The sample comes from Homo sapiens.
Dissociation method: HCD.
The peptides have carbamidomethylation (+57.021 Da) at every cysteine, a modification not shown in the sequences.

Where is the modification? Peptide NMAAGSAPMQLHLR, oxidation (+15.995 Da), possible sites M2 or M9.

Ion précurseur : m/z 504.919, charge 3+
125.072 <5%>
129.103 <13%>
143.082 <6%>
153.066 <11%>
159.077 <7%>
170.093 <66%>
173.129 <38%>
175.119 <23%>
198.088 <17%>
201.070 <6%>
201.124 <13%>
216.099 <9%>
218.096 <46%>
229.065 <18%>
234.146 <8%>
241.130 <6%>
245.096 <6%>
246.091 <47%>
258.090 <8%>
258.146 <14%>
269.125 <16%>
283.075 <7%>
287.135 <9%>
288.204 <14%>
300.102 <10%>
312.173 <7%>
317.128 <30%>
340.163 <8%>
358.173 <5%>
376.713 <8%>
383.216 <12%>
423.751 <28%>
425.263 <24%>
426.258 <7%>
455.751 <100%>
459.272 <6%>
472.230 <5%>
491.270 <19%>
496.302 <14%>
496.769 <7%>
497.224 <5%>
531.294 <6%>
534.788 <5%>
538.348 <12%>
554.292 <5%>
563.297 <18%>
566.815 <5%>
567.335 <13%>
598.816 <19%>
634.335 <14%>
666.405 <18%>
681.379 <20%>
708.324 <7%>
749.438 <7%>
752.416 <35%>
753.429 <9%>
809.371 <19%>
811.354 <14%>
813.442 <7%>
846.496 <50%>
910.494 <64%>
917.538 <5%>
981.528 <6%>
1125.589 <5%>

ion(s): b2+ at 246.091, y7++ at 455.751 and y7+ at 910.494 | fits: M9 | does not fit: M2. The peptide is NMAAGSAPM[+15.9949]QLHLR; the site is M9.

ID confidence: confident
Identified fragments:
455.751	y7++
910.494	y7+
846.496	y7-CH4SO+
246.091	b2+
218.096	a2+
317.128	b3+
423.751	y7-CH4SO++
425.263	y3+
175.119	y1+
598.816	y11++
491.270	y8++
666.405	y5+
229.065	b2-NH3+
563.297	y10++
198.088	int AGS-H2O
634.335	y12++
288.204	y2+
538.348	y4+
300.102	b3-NH3+
287.135	int AAGS
216.099	int AGS
749.438	y6-CH4SO+
159.077	int SA
813.442	y6+
981.528	y8+
459.272	y8-CH4SO++
143.082	int AA
245.096	int PM[+15.9949]
531.294	y10-CH4SO++
554.292	y10-H2O++
534.788	y9++
917.538	y8-CH4SO+
1125.589	y10+
566.815	y11-CH4SO++